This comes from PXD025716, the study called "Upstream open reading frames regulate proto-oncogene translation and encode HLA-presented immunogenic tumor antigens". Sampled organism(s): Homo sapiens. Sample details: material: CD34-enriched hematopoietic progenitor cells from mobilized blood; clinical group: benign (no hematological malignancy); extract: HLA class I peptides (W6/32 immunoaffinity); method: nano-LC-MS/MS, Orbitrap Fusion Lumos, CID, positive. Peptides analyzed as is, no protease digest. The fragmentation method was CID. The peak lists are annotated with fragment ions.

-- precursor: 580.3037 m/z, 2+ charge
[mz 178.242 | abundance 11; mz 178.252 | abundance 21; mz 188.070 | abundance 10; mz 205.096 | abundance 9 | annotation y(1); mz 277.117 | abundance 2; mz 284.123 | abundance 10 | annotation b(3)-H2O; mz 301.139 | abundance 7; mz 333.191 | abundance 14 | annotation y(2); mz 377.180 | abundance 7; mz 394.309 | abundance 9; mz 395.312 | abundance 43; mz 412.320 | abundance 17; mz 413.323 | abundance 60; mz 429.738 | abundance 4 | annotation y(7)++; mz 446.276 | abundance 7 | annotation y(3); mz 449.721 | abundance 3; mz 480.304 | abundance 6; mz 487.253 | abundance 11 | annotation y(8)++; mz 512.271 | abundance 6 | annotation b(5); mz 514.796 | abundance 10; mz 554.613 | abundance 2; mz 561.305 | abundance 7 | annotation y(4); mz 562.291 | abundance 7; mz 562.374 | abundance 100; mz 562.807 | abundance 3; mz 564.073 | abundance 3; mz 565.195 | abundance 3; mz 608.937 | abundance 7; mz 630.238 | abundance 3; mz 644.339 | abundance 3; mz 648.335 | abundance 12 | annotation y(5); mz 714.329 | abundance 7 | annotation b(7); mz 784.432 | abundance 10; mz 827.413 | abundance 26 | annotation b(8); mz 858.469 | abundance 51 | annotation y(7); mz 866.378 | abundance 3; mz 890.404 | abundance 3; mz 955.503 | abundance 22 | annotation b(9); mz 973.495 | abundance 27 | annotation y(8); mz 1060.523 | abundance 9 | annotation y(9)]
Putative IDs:
  VSDPLSDLKW | firm, 99%
Modifications: none
Molecular formula: C53H82N12O17
Theoretical neutral mass: 1158.5921 Da
Precursor mass error: +0.7 ppm
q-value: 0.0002
From protein: Serine/threonine-protein phosphatase 2A 56 kDa regulatory subunit gamma isoform (PPP2R5C, Q13362)
Organism: Homo sapiens
Neutral mass: 1158.593 Da